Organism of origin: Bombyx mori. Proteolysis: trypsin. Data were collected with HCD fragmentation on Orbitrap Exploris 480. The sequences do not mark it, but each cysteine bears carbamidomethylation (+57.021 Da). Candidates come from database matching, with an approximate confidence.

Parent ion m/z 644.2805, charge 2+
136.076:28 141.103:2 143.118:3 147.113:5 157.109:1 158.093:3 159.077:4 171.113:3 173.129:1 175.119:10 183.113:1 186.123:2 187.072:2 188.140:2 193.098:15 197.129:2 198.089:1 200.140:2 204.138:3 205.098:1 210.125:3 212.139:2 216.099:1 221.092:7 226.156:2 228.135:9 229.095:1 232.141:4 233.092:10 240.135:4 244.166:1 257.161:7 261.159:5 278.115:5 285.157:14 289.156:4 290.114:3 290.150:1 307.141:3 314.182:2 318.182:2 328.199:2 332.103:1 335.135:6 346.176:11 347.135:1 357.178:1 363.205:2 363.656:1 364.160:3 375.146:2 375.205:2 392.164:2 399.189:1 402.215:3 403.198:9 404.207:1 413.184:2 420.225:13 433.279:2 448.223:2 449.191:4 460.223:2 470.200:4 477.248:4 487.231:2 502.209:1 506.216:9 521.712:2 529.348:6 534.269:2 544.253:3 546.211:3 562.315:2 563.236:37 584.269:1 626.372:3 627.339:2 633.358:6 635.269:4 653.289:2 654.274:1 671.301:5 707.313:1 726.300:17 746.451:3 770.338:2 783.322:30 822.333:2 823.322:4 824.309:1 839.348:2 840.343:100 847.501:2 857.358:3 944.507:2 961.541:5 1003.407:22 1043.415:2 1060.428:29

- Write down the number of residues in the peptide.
  Residue count: 14.

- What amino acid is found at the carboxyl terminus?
  Residue: arginine (R).

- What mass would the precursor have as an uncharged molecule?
  The neutral mass is 1286.546 Da, from (m/z − 1.00728) × 2.

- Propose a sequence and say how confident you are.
  1) GGLGYGGYGGGCGR	99%

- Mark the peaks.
  Y immonium 136.076
GL-CO internal 143.118
y1-H2O 157.109
y1-NH3 158.093
GL internal 171.113
y1 175.119
GY-CO internal 193.098
a3 200.140
b3-H2O 210.125
GY internal 221.092
b3 228.135
y2 232.141
a4 257.161
GYG internal 278.115
b4 285.157
GGGC internal 332.103
GYGG internal 335.135
y7²⁺ 363.656
y3-NH3 375.146
a5 420.225
b5 448.223
y4 449.191
b6-H2O 487.231
y10²⁺ 502.209
y5 506.216
b7-H2O 544.253
y6-NH3 546.211
y6 563.236
b8-H2O 707.313
y7 726.300
y8 783.322
y9-NH3 823.322
y9 840.343
y10 1003.407
y11 1060.428

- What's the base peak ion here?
  It is y9 at m/z 840.343: the last 9 residues (GGYGGGCGR), charge 1+.